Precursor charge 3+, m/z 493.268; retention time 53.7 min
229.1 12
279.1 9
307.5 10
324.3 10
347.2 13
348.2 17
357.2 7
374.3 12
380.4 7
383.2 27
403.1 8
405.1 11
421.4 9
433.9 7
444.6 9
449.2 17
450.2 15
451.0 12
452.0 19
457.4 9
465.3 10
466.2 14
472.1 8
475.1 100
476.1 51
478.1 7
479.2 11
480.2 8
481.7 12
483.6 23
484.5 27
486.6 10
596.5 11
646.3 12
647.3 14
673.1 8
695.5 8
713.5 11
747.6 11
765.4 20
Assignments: 765.4 -> y7; 383.2 -> y7(2+); 483.6 -> y9(2+); 713.5 -> b8; 357.2 -> b8(2+); 478.1 -> b11(2+)
Candidates:
- AGLSAITVPSGVDYK	toss-up, 60%
Observed mass: 1476.782 Da

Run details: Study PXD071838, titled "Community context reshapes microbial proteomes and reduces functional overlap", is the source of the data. Seven gut bacterial species were grown in YCFA medium with wheat straw fiber or fructose as single cultures, pairwise cultures and four-member consortia to test how community partners reshape each species' proteome. Cell pellets and culture supernatants were profiled by GeLC-MS/MS or fractionated shotgun proteomics. The protease here was trypsin. The technique used to fragment the peptides was CID. Fragments were measured at unit resolution, so match them within 0.5 m/z.